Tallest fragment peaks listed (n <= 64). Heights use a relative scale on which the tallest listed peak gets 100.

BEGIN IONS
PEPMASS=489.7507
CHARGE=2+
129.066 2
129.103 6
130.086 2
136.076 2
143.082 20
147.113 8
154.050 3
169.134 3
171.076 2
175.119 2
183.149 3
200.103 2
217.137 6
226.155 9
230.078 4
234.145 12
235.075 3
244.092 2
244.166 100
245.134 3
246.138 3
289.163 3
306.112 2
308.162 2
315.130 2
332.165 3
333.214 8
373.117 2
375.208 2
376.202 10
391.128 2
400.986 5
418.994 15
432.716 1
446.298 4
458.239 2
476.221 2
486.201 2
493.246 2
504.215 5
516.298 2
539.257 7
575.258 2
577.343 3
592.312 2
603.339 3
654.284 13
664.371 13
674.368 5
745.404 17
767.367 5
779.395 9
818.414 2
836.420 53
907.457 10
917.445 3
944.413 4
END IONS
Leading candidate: AAGDSMLVSK [high, 99%]
Modified residues: none
Theoretical neutral mass: 977.4852 Da
Error: +1.7 ppm
Intensity explained: 38%
Backbone bonds with an ion: 9 of 9
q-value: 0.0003
Observed mass: 977.487 Da
Labelled peaks: y1 at 147.113; y2 at 234.145; y3 at 333.214; y4 at 446.298; y5 at 577.343; y6 at 664.371; y7 at 779.395; y8 at 836.420; y9 at 907.457; b2 at 143.082; b3 at 200.103; b4 at 315.130; y1-18 at 129.103; y1-17 at 130.086; y8-18 at 818.414; internal AGD at 244.092; internal SML at 332.165; internal GDSM at 391.128

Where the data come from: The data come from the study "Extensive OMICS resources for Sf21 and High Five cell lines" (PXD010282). Species listed for the study: Spodoptera frugiperda and Trichoplusia ni. The sample: strain: High Five; material: cells; extract: tryptic peptides, high pH reversed-phase prefractionated; method: MaxQuant Andromeda peak list, HCD FTMS. The proteins underwent trypsin digestion. Fragment m/z values are singly charged equivalents where a charge could be assigned, and as recorded otherwise.